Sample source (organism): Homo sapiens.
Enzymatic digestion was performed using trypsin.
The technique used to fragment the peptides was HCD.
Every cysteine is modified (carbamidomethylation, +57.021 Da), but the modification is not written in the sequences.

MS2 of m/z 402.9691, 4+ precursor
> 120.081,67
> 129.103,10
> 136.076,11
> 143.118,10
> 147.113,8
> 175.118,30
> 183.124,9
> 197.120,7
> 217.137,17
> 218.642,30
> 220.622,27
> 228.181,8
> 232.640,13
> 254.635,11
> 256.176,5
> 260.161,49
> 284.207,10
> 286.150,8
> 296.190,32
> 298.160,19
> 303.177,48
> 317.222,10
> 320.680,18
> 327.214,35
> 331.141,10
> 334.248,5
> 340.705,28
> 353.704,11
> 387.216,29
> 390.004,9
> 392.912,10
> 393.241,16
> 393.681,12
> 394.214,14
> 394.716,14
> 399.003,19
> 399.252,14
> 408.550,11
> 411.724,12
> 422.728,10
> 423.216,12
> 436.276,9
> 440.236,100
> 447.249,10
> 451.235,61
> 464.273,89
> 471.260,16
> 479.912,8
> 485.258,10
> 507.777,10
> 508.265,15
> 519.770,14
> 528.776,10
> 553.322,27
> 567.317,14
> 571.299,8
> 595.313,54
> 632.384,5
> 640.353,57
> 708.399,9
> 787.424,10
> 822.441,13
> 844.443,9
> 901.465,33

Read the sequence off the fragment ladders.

A neutral mass of 1607.847 Da follows from the precursor at m/z 402.9691 with charge 4+.

Stepping through the y ions from the C-terminus, beginning from water plus a proton (19.018):
y1 175.118: +156.100 = R
y2 303.177: +128.059 = Q
y3 440.236: +137.059 = H
y4 553.322: +113.086 = L/I
y5 640.353: +87.031 = S
y6 787.424: +147.071 = F
y7 844.443: +57.019 = G
y8 901.465: +57.022 = G
The gap from the last y ion to the whole peptide (MH+) is 707.39, which corresponds to a stretch that the mass alone does not identify

b ions in order from the N-terminus, measured from a proton (1.007):
b 327.214: +326.207 = a stretch that the mass alone does not identify
b 464.273: +137.059 = H
b 595.313: +131.040 = M
b 708.399: +113.086 = L/I
b 822.441: +114.042 = a gap consistent with N, or G + G

The steps fix <gap 326.207>HMLGGFSLHQR, where a mass stands for residues that they leave open. Leu and Ile weigh the same, so both are written L.

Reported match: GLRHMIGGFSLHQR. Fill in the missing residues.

The gap of 326.207 is GLR, calculated 326.207.
The whole peptide comes to 1607.847 Da, against 1607.847 measured.

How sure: confident
Matched peaks: 120.081 is immonium F | 143.118 is a2 | 175.118 is y1 | 220.622 is y3(2+) | 232.640 is b4(2+) | 286.150 is y2-NH3 | 298.160 is b5(2+) | 303.177 is y2 | 320.680 is y5(2+) | 327.214 is b3 | 394.214 is y6(2+) | 394.716 is y6(2+) 13C | 411.724 is b8(2+) | 422.728 is y7(2+) | 436.276 is a4 | 440.236 is y3 | 447.249 is b4-NH3 | 451.235 is y8(2+) | 464.273 is b4 | 485.258 is b9(2+) | 507.777 is y9(2+) | 519.770 is b10-H2O(2+) | 528.776 is b10(2+) | 553.322 is y4 | 567.317 is a5 | 595.313 is b5 | 640.353 is y5 | 708.399 is b6 | 787.424 is y6 | 822.441 is b8 | 844.443 is y7 | 901.465 is y8